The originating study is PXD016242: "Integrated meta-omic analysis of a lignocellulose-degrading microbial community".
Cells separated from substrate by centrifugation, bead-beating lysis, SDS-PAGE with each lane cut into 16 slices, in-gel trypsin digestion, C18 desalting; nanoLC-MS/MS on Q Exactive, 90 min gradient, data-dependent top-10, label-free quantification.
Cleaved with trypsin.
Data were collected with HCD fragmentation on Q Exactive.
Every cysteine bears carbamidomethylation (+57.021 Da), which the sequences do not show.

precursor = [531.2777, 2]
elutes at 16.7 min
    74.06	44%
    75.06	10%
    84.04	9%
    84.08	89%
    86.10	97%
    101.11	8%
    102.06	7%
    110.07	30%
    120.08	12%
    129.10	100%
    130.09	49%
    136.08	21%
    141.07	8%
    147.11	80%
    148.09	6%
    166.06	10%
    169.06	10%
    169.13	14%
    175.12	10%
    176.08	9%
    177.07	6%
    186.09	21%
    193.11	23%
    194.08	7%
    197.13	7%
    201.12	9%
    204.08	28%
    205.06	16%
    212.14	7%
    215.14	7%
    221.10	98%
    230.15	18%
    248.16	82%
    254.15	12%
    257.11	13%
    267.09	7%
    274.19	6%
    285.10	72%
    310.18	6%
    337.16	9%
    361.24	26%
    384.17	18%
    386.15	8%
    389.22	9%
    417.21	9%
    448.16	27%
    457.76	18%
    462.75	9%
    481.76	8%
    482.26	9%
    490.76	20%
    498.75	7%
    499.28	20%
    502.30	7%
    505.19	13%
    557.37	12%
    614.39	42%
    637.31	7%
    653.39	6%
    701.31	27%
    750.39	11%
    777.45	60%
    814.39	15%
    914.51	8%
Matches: {"M[+15.9949]HYGPVLTK": "99%"}
Modifications: oxidation on M1
Monoisotopic mass: 1060.5376 Da
Mass error: +3.1 ppm
Matched intensity: 79%
Backbone bonds with an ion: 7 of 8
Protein: M18 family aminopeptidase (lap, B5Y7J5)
Residues: 357-365
Protein's organism: Coprothermobacter proteolyticus
Marked peaks: 74.06 is immonium T; 84.08 is immonium K-NH3; 86.10 is immonium L/I; 101.11 is immonium K; 110.07 is immonium H; 129.10 is y1-H2O; 130.09 is y1-NH3; 136.08 is immonium Y; 147.11 is y1; 169.13 is int PV-CO; 197.13 is int PV; 215.14 is int LT; 221.10 is b2-CH4SO; 230.15 is y2-H2O; 248.16 is y2; 254.15 is int GPV; 257.11 is a2; 267.09 is b2-H2O; 285.10 is b2; 361.24 is y3; 384.17 is b3-CH4SO; 417.21 is int YGPV; 448.16 is b3; 457.76 is y8++; 499.28 is p-CH4SO++; 505.19 is b4; 557.37 is y5; 614.39 is y6; 637.31 is b6-CH4SO; 701.31 is b6; 750.39 is b7-CH4SO; 777.45 is y7; 814.39 is b7; 914.51 is y8